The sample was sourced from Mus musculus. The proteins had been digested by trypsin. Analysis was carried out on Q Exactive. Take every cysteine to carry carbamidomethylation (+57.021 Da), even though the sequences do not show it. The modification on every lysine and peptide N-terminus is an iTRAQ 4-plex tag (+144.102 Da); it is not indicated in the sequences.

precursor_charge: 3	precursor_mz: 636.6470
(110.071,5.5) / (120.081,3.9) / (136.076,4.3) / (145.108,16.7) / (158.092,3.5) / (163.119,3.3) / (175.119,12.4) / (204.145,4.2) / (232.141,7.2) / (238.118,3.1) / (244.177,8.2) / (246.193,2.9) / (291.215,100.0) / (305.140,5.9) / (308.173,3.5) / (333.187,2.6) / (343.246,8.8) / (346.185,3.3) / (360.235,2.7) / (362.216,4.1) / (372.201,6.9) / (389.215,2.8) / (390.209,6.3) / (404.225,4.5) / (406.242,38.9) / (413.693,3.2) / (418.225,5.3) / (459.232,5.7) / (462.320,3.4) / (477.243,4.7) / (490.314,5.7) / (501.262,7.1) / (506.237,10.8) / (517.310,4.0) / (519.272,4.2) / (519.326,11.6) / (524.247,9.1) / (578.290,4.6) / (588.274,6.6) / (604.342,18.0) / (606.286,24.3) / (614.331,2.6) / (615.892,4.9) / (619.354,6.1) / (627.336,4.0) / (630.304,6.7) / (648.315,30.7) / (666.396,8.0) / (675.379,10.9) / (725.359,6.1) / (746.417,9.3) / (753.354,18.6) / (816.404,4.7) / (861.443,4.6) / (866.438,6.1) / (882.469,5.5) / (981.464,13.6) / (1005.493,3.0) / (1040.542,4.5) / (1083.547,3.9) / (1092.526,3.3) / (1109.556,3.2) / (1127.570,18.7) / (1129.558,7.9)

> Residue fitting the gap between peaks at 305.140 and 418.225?
The observed gap, 113.085, agrees with the residue mass of leucine or isoleucine (L/I), 113.084.

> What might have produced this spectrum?
1. CLTEPASGSDAASIQTR (0.99)

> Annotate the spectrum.
145.108: cleaved tag; 158.092: y1-NH3; 175.119: y1; 305.140: b1; 404.225: y3; 418.225: b2; 501.262: b3-H2O; 517.310: y4; 519.272: b3; 604.342: y5; 630.304: b4-H2O; 648.315: b4; 675.379: y6; 746.417: y7; 816.404: b6; 861.443: y8; 1005.493: y10; 1092.526: y11

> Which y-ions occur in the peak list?
y1, y3, y4, y5, y6, y7, y8, y10 and y11.

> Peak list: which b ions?
b1, b2, b3, b4 and b6.

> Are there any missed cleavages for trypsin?
No site was missed.

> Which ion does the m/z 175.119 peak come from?
m/z 175.119 is labelled y1, which refers to the last residue (R), charge 1+.